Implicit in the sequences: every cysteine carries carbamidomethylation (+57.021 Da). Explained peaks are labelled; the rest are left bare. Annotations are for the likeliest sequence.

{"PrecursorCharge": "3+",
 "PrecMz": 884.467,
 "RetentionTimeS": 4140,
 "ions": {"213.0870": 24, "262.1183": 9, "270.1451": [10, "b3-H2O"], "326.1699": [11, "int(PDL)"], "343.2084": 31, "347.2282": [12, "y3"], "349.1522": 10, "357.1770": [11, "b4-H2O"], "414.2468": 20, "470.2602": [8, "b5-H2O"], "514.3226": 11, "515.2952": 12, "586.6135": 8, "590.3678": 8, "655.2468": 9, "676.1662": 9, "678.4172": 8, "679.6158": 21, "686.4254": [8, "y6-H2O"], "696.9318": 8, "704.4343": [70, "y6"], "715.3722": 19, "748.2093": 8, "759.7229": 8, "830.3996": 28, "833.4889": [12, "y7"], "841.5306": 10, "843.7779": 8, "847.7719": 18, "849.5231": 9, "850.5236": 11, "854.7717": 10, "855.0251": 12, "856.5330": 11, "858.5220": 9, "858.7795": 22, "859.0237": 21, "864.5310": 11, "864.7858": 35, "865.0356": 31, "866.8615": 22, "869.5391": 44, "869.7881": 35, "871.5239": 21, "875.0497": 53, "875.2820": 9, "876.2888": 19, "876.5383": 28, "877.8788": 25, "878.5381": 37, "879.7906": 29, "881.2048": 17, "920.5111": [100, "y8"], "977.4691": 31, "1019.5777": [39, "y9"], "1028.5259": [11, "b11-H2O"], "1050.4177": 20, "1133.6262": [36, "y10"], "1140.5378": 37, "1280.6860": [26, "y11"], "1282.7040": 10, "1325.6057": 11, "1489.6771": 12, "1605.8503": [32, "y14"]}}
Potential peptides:
* STVSLTGGELTPDLFNVSEPFLTVK	strong
PTMs: none
Elemental formula: C120H191N27O40
Calculated mass: 2650.3742 Da
Explained intensity: 29%
Bonds covered: 8 of 24
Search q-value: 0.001
From protein: Sll0443 protein (sll0443, P74685)
Protein positions: 352-376
Measured neutral mass: 2650.379 Da
Stretches of unproven order: S1-T11, P12-L14, P20-L22, T23-K25

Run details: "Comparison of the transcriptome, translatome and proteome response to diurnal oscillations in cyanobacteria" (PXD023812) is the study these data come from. Organism: Synechocystis sp. PCC 6803 substr. GT-I. The sample: strain: PCC 6803 substrain GT-I; material: cells; medium: BG-11; setting: turbidostat photobioreactor, artificial day-night light regime, 7% CO2. Enzyme: trypsin. Instrument = Q Exactive HF; fragmentation = HCD.